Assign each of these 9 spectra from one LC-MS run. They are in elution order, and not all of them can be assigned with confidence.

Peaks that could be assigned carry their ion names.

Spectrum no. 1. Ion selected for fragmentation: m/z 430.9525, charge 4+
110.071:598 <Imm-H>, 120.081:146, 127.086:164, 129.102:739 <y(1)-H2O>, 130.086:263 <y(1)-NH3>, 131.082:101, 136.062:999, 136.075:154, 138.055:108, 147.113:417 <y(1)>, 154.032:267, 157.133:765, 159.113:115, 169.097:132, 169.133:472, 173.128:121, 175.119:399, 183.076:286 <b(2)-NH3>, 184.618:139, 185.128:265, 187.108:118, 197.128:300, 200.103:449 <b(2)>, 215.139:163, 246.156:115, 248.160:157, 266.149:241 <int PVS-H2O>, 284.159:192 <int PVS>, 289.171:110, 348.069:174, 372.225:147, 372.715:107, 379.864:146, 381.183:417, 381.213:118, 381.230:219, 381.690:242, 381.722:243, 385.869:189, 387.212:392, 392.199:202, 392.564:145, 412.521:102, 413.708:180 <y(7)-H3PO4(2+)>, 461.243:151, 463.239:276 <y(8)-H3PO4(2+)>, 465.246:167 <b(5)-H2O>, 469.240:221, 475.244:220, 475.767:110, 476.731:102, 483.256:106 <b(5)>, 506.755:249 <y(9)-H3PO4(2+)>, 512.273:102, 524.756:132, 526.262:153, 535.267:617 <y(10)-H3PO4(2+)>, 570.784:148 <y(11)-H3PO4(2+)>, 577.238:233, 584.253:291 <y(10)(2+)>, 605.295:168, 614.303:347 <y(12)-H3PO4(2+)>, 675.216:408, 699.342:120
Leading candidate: AQPVSAGSVS(ph)SEHEKK (75%); AQPVSAGSVSS(ph)EHEKK (20%)
Too few site-determining ions to place the modification firmly.

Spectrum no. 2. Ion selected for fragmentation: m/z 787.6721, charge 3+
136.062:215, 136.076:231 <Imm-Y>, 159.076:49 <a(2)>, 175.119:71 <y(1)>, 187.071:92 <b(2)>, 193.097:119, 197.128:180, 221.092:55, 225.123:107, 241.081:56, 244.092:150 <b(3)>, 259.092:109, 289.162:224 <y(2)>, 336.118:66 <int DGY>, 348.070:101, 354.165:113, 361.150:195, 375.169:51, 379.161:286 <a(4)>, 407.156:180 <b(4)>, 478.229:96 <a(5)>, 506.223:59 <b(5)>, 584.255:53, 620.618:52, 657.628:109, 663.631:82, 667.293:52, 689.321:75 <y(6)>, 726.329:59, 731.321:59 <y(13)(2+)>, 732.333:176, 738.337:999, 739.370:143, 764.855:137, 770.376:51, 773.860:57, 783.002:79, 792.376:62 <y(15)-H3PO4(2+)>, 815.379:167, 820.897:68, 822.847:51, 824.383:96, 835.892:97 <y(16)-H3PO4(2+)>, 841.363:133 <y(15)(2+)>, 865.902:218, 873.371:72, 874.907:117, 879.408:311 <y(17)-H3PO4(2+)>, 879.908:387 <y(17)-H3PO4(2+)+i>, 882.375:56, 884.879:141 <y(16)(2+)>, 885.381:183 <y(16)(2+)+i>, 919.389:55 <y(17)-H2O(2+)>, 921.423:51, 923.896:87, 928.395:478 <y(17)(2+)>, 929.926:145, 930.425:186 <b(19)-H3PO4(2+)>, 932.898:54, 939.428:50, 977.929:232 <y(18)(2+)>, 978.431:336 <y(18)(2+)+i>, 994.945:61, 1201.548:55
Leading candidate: ADGYVSSGYYGSGVT(ph)KGEVDNR (65%); ADGYVSSGYYGS(ph)GVTKGEVDNR (35%)
Too few site-determining ions to place the modification firmly.

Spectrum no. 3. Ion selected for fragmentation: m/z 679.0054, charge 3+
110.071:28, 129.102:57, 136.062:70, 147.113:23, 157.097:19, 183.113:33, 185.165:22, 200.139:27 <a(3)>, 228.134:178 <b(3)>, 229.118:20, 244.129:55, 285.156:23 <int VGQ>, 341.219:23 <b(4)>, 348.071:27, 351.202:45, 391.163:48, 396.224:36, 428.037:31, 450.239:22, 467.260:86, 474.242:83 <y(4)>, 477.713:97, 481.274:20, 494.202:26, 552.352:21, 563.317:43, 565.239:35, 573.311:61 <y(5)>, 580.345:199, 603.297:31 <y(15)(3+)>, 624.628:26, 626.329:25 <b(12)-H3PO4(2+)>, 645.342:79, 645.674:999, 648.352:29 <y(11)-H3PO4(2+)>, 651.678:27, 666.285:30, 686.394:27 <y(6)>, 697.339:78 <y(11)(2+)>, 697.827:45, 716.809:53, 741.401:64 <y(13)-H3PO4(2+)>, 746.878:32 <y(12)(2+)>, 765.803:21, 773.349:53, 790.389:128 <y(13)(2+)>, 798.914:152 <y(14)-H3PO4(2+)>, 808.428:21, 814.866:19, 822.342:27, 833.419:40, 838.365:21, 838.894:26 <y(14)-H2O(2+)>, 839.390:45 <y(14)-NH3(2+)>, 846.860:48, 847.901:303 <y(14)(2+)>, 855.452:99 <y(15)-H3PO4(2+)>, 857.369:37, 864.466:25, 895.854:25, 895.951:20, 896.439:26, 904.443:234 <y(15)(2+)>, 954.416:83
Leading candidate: AGVLDSVNQRT(ph)QLVGQNR (90%)

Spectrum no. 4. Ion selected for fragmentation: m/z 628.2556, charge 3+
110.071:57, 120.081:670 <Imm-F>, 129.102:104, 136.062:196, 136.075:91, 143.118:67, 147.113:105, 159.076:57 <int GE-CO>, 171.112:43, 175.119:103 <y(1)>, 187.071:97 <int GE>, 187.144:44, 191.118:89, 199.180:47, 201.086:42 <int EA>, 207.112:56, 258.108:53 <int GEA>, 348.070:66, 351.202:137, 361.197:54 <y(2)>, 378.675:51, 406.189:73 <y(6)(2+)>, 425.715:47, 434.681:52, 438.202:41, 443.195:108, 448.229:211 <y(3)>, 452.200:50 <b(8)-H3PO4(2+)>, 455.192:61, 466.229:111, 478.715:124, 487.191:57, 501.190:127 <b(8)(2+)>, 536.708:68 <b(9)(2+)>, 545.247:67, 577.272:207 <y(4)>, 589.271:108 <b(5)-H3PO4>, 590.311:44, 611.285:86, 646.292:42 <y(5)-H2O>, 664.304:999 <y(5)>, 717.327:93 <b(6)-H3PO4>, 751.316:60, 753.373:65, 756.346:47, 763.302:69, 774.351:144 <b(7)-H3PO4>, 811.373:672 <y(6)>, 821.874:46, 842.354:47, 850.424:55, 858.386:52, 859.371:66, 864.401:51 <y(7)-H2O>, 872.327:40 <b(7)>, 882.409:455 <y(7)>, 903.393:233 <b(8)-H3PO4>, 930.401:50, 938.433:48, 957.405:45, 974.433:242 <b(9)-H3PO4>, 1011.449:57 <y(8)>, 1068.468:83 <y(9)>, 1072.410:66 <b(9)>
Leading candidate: T(ph)SRFDQGEAFSESWR (50%); TS(ph)RFDQGEAFSESWR (40%)
Too few site-determining ions to place the modification firmly.

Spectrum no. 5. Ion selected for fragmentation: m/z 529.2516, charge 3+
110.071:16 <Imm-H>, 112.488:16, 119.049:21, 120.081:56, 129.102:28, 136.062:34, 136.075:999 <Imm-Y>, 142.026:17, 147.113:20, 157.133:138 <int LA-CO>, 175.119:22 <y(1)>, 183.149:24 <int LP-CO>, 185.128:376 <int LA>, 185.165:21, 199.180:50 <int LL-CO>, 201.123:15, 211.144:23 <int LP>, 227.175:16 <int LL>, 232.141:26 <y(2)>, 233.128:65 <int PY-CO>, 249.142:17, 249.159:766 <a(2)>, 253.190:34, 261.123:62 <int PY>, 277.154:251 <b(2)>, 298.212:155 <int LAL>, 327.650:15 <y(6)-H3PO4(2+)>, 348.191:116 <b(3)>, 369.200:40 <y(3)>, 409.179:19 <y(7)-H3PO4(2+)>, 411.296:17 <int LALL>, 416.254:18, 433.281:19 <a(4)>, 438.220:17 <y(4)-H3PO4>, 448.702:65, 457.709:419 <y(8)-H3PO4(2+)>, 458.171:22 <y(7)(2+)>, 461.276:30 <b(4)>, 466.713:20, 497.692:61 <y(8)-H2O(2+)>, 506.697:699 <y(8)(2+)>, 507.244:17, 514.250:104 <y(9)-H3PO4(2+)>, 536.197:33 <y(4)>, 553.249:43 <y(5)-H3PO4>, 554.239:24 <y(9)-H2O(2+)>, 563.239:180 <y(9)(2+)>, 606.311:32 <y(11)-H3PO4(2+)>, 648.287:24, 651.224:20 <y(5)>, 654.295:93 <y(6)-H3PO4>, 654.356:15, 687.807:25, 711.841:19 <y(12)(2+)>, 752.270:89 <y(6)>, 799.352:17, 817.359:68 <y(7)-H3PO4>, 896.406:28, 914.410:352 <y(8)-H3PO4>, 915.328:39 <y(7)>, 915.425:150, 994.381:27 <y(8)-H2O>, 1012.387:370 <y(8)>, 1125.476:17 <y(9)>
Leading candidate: YLALLPYTDS(ph)HGR (99%)

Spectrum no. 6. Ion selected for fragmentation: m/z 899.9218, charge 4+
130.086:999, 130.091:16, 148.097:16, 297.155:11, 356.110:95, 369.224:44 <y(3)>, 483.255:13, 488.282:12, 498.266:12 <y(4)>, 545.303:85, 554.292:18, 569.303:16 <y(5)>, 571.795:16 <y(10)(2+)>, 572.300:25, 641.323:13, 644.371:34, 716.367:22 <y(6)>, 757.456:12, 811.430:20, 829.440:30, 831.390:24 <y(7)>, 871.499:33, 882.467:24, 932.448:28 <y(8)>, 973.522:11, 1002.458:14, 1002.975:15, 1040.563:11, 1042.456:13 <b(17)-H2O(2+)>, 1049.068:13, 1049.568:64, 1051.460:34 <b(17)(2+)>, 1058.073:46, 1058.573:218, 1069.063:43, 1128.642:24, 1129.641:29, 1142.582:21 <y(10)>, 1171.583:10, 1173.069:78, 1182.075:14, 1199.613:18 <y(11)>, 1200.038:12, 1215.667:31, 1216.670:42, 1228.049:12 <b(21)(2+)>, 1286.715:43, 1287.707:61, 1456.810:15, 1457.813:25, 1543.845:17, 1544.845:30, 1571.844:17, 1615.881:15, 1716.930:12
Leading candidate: EY(ph)HEDEKTVLLDHQGQVPAQGPLTDFAEPPR (55%); EYHEDEKT(ph)VLLDHQGQVPAQGPLTDFAEPPR (35%)
Too few site-determining ions to place the modification firmly.

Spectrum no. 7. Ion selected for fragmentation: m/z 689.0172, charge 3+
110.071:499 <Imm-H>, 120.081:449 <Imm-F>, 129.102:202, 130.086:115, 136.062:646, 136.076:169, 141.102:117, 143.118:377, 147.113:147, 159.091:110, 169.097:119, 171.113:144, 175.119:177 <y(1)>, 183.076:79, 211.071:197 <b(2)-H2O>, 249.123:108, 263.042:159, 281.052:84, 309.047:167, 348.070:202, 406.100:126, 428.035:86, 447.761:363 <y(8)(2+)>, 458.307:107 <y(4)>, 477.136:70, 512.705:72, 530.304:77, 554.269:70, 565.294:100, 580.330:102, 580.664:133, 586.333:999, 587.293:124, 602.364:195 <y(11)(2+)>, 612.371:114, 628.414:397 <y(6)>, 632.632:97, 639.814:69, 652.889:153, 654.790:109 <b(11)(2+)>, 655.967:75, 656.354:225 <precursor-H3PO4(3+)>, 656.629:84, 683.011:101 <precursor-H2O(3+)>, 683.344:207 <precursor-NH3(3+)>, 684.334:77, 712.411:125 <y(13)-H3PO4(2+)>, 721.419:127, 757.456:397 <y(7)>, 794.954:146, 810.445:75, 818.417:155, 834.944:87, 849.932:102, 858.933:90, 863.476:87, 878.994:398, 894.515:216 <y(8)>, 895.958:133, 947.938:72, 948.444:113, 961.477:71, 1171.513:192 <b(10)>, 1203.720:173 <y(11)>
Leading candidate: (ac)-ADPAFHT(ph)PLVHEGILAVR (90%)

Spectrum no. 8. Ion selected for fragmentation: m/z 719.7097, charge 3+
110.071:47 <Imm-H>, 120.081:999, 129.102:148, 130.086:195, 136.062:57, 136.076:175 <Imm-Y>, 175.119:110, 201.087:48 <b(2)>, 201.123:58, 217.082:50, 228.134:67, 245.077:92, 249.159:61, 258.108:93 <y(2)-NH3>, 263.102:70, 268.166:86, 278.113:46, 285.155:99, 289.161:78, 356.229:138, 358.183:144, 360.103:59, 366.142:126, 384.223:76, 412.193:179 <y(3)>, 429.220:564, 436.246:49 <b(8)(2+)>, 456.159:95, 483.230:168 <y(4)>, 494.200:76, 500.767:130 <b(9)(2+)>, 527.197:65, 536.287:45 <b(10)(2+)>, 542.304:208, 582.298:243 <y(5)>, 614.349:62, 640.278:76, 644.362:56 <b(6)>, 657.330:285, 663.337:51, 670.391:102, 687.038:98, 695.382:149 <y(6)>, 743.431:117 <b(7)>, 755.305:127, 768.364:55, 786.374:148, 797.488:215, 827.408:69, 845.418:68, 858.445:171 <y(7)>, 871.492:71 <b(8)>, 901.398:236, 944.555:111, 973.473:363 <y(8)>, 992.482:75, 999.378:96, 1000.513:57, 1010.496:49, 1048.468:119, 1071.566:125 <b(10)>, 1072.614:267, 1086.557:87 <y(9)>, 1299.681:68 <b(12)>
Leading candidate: AEKITTVQEAIDYIVAHQQ (99%)

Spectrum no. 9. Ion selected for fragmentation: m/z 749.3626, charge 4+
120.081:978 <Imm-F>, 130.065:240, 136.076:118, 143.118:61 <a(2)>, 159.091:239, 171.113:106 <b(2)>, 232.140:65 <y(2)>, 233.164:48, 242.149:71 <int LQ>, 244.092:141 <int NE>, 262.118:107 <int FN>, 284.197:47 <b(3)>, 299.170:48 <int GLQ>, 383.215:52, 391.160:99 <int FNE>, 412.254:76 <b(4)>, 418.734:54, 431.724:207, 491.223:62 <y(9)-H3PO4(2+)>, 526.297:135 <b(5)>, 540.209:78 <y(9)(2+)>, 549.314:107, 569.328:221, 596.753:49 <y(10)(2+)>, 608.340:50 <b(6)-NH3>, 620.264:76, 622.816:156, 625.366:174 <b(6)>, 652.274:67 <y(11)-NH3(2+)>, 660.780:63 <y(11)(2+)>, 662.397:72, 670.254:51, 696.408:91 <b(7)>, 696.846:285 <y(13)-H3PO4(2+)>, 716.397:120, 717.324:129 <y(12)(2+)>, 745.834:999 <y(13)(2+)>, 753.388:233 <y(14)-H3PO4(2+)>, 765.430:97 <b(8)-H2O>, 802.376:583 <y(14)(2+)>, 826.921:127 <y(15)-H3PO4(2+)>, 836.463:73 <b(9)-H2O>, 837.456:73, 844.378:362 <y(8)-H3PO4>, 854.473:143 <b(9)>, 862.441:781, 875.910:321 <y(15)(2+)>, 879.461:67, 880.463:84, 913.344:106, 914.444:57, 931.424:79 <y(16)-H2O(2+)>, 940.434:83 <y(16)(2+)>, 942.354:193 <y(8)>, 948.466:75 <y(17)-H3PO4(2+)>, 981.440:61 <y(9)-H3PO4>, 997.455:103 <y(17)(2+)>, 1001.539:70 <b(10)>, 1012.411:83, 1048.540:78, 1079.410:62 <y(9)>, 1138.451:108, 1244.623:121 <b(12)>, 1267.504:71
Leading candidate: VALQNVASAFNEFLGLQLHPSS(ph)TEEGR (40%); VALQNVASAFNEFLGLQLHPSST(ph)EEGR (30%); VALQNVASAFNEFLGLQLHPS(ph)STEEGR (30%)
Too few site-determining ions to place the modification firmly.

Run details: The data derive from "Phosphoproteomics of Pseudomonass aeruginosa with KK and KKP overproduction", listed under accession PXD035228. The sample analysed here came from Pseudomonas aeruginosa PAO1. Conditions of this sample: strain: PAO1; genotype: overexpression of pfkA-pfkB-pfpC (KKP) from pHERD20T; treatment: L-arabinose induction; medium: LB with ampicillin. Protease for the digest: trypsin. Fragmentation: HCD; instrument: Q Exactive HF.